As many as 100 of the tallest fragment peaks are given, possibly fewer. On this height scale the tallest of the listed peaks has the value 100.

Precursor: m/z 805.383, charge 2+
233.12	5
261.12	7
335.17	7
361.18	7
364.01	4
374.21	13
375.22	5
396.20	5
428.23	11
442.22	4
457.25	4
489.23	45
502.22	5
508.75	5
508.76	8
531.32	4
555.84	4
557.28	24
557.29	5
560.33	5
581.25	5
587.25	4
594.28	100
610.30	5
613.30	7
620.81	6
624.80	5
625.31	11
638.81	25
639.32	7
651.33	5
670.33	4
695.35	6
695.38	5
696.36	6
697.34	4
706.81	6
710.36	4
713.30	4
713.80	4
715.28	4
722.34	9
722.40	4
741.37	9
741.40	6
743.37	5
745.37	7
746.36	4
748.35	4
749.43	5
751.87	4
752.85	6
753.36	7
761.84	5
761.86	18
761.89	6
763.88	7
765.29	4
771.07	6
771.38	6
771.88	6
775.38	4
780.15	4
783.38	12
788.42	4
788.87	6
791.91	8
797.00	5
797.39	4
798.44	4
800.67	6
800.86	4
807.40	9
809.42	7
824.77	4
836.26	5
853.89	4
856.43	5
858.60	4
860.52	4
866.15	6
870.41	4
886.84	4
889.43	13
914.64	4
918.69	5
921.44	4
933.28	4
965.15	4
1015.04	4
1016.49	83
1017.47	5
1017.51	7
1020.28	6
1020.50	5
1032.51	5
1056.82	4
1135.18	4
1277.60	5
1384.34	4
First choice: RVGDGAGGAFQPYLDS
Estimated confidence: 99%
Chemical formula: C70H104N20O24
Theoretical neutral mass: 1608.7532 Da
Backbone bonds with an ion: 10 of 15
Organism: Mus musculus
Order not shown by the fragments: R1-D4, G5-G7
Fragment matches:
374.21 → internal PYL
428.23 → b4
489.23 → internal PYLD
508.75 → b11 2+
557.28 → b12 2+
594.28 → y5
613.30 → b7
638.81 → b13 2+
670.33 → b8
695.35 → b14 2+
722.34 → y6
741.37 → b9
752.85 → b15 2+
753.36 → b15 2+ isotope
870.41 → b10-H2O
1016.49 → b11

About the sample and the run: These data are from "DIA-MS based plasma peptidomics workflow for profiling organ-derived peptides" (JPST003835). Sampled organism(s): Mus musculus. The sample: material: pancreas; extract: endogenous peptide extract. Enzyme field: none; sample not digested. The instrument used was timsTOF HT.